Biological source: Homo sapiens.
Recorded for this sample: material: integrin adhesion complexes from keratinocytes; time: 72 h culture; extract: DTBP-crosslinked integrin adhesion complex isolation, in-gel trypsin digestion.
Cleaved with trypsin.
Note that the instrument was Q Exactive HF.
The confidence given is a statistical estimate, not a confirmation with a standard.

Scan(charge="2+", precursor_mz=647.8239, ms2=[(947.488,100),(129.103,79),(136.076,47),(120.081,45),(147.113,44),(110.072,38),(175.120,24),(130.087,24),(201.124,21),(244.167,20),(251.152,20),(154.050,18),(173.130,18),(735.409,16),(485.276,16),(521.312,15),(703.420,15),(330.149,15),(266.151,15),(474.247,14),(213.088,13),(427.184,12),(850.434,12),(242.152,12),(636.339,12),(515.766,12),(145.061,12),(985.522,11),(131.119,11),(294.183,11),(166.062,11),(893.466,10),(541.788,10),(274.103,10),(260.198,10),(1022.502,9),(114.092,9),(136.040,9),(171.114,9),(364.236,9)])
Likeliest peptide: ISM[Oxidation]PDVDFNLK
Reliability: secure, 99%
Next best: none found
Chemical formula: C57H91N13O19S
Precursor error: +4.4 ppm
Backbone bonds with an ion: 8 of 10
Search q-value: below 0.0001
Species: Homo sapiens
Order not fixed by the main ion series: I1-S2, F8-N9
Annotation: 947.49 is y8, 129.10 is y1-18, 120.08 is F immonium, 147.11 is y1, 130.09 is y1-17, 201.12 is b2, 173.13 is a2, 735.41 is y6, 521.31 is y4, 330.15 is b3-18, 474.25 is y8^2, 213.09 is internal PD, 427.18 is internal PDVD, 850.43 is y7, 636.34 is y5, 260.20 is y2